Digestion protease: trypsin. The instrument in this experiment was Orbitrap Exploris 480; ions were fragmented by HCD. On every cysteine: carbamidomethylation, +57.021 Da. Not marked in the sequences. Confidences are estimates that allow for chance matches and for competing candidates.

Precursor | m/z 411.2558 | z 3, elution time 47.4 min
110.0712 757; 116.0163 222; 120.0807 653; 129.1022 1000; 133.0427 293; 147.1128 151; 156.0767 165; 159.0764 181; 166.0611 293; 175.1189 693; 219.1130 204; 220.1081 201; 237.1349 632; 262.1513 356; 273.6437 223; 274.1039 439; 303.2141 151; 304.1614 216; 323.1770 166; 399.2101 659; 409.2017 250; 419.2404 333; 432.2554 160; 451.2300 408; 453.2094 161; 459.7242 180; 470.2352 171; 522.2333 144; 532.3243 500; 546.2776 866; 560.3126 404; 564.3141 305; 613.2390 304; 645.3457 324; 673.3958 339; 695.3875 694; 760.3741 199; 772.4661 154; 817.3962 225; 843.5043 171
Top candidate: KLFAVIQEKR
Probability: 99%
Other possibilities: none in contention
PTMs: none | Theoretical neutral mass: 1230.7448 Da | Precursor error: +0.6 ppm | Bonds covered: 7 of 9 | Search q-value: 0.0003 | Observed mass: 1230.746 Da | Order taken from the database: K1-F3
Assignments: y1 (175.1189); Imm-F (120.0807); y4 (560.3126); y5 (673.3958); y7 (843.5043); y3 (432.2554); y6 (772.4661); y2 (303.2141)
Probably co-isolated: VHSECLTGDVFHSR (4+, m/z 411.70): b2 (237.1349); y2 (262.1513); y3 (399.2101); b4 (453.2094); y4 (546.2776); b5 (613.2390); y5 (645.3457); y6 (760.3741); y7 (817.3962)